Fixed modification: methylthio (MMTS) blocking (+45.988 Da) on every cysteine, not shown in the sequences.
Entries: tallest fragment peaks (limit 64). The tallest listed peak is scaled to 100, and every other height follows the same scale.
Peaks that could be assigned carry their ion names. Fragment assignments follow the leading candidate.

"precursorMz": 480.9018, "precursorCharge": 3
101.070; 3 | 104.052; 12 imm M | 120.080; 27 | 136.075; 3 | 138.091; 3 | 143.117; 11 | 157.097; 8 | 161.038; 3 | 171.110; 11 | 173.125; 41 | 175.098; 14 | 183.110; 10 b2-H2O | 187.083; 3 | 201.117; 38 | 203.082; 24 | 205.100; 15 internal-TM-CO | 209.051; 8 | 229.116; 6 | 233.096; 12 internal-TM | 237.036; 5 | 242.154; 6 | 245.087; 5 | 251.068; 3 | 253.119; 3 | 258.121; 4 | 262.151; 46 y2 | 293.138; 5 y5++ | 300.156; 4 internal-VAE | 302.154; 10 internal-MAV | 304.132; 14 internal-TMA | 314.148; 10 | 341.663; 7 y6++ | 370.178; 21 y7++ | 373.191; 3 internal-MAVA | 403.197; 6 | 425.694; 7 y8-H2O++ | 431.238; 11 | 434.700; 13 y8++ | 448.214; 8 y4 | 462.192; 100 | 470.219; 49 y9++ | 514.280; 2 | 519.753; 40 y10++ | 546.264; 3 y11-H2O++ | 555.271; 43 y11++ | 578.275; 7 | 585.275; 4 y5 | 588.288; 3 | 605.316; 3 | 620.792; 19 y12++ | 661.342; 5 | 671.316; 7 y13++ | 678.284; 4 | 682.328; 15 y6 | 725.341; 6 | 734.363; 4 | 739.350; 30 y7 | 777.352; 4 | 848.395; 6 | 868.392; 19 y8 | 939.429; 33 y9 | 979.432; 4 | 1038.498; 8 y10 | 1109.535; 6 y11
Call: VTMAVAEGPHADSR
Reliability: firm
Mods: none; Calculated monoisotopic mass: 1439.6827 Da; Error: +0.6 ppm; Matched intensity: 53%; Backbone bonds with an ion: 11 of 13; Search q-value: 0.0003; Residues the ladder does not order: A11-D12, S13-R14

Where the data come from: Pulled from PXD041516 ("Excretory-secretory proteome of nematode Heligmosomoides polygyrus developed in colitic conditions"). Sample species: Heligmosomoides polygyrus bakeri. Experimental condition: material: excretory-secretory products; time: L4 stage (6 days post infection). For digestion, trypsin was used. The instrument was LTQ Orbitrap Elite.